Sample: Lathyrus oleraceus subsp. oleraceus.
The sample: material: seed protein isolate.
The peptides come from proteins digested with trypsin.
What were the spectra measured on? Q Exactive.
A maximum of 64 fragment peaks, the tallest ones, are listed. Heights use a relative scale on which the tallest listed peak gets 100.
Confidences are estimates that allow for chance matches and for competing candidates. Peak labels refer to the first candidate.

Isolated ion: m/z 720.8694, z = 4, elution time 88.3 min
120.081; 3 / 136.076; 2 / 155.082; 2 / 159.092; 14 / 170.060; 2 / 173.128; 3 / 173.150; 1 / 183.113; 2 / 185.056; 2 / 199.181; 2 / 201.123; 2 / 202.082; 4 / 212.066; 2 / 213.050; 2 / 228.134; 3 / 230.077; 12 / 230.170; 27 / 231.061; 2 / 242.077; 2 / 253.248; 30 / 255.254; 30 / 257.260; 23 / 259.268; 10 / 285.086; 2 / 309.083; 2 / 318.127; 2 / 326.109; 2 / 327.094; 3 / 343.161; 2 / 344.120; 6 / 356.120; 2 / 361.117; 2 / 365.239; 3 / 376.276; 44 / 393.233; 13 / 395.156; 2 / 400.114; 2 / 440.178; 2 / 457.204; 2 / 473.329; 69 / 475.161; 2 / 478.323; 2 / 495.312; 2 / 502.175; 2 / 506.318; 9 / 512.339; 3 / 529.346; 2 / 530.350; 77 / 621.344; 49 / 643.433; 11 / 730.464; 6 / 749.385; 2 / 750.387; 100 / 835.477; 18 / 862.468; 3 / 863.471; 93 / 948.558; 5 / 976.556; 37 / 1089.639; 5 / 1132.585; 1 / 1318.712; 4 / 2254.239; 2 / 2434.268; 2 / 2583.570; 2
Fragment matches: 136.076 immonium Y; 155.082 GP internal; 159.092 immonium W; 173.128 SL-CO internal; 183.113 SL-H2O internal; 201.123 SL internal; 202.082 NS internal; 228.134 LN internal; 230.077 ND internal; 230.170 whole tag; 231.061 DD internal; 318.127 MW internal; 343.161 LND internal; 344.120 NDN internal; 361.117 DNM internal; 365.239 a1; 376.276 y1; 393.233 b1; 457.204 LNDN internal; 473.329 y2; 475.161 NDNM internal; 478.323 a2; 506.318 b2; 512.339 y3-H2O; 530.350 y3; 621.344 b3; 643.433 y4; 730.464 y5; 750.387 b4; 835.477 a5; 863.471 b5; 948.558 a6; 976.556 b6; 1089.639 b7; 1318.712 b9
Match: (tmt)-YLDELILNDNMWDDGNSLGPK(tmt)
Match probability: 99%
Mods: a TMT 6/10/11-plex tag on the N-terminus and a TMT 6/10/11-plex tag on K21 | Elemental formula: C122[13C]8H200N28[15N]2O41S | Theoretical neutral mass: 2879.4417 Da | Precursor error: +2.4 ppm | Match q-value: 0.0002 | Measured neutral mass: 2879.448 Da | Order not fixed by the main ion series: N8-D9, N10-N16